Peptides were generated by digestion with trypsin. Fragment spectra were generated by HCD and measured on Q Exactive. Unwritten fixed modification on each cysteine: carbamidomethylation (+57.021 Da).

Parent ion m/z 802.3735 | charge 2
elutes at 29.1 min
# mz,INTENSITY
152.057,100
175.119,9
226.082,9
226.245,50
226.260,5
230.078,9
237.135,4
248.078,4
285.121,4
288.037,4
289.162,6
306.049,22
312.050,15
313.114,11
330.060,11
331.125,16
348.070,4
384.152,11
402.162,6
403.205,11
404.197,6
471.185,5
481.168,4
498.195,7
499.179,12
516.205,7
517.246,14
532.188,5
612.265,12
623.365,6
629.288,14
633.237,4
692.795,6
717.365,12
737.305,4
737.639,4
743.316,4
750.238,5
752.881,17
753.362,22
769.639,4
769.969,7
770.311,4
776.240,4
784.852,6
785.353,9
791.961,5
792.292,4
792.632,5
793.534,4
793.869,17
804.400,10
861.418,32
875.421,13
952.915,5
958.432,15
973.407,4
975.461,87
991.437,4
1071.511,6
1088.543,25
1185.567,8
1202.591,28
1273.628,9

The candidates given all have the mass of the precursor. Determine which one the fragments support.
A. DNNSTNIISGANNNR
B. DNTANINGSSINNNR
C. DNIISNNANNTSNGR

B, peptide DNTANINGSSINNNR. Number of matched b and y ions: 5 for A, 16 for B and 2 for C.

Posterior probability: 0.99
Annotation: y9 = 975.461; y8 = 861.418; y11 = 1202.591; y10 = 1088.543; p-NH3++ = 793.869; b3 = 331.125; y9-NH3 = 958.432; y4 = 517.246; b6 = 629.288; b5-NH3 = 499.179; y6 = 717.365; b6-NH3 = 612.265; y3 = 403.205; b3-H2O = 313.114; b4-H2O = 384.152; y7 = 804.400; b2 = 230.078; y12 = 1273.628; y1 = 175.119; y11-NH3 = 1185.567; b5 = 516.205; b5-H2O = 498.195; y10-NH3 = 1071.511; b4 = 402.162; y2 = 289.162